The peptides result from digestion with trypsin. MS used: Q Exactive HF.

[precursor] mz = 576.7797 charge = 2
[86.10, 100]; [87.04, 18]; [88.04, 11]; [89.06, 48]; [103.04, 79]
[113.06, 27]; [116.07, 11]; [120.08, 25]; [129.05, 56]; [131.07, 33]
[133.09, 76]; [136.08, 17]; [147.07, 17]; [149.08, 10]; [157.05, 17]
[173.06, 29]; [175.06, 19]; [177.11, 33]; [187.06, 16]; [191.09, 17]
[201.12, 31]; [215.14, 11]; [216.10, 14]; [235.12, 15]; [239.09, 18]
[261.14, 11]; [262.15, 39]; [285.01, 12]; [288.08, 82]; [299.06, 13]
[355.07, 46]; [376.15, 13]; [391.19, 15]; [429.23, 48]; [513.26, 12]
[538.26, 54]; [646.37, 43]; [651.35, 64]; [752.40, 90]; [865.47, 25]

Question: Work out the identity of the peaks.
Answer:
  262.15 y(2)
  391.19 y(3)
  538.26 y(4)
  651.35 y(5)
  752.40 y(6)
  865.47 y(7)
  173.06 b(2)
  288.08 b(3)
  88.04 a(1)
  215.14 internal-LT
  86.10 imm L/I
  120.08 imm F

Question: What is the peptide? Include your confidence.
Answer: {"DGDLTLFESR": 0.99}

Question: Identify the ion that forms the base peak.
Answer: That peak, m/z 86.10, is imm L/I: the immonium ion of leucine or isoleucine.